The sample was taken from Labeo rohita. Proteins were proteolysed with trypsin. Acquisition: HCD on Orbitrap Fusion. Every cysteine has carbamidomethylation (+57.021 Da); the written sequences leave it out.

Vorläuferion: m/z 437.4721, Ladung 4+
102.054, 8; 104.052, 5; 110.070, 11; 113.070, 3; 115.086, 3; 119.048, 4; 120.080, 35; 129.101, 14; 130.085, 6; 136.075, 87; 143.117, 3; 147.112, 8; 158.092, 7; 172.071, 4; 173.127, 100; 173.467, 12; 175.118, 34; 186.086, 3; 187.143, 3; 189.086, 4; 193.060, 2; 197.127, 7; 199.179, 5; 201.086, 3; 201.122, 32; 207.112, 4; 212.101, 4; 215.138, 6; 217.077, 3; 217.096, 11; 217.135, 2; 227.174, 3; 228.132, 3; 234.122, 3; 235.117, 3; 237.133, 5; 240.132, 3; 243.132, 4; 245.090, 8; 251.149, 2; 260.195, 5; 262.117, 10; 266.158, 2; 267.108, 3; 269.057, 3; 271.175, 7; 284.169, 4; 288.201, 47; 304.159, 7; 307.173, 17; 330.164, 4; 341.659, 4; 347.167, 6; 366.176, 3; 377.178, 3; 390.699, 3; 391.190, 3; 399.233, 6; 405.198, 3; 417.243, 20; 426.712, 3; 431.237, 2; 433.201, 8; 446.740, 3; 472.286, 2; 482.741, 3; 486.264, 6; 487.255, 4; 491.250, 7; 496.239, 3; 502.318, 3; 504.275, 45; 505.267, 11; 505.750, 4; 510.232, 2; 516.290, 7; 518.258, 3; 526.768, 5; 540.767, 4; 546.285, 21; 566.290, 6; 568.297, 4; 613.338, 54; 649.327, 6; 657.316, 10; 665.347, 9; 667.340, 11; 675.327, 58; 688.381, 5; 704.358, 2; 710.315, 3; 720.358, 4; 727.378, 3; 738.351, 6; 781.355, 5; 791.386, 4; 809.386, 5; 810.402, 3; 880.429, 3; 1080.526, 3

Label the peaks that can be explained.
y1 +R 175.118
y2 +I 288.201
y3 +E 417.243
y4 +S 504.275
y5 +Y 667.340
b2 +SL 201.122
b5 +VHE 566.290
b10 1080.526
b10²⁺ 540.767
y1-NH3 158.092
y2-NH3 271.175
y3-H2O 399.233
y4-H2O 486.264
y5-H2O 649.327
y6-H2O 720.358
b9-H2O²⁺ 496.239
a2 173.127
EA internal 201.086
EI-CO internal 215.138
VH internal 237.133
EI internal 243.132
HE internal 267.108
SEI internal 330.164
VHE internal 366.176
HEKD internal 510.232
immonium E 102.054
immonium H 110.070
immonium Y 136.075

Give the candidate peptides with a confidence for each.
SLVHEKDEAAYSEIR (prob. 0.99)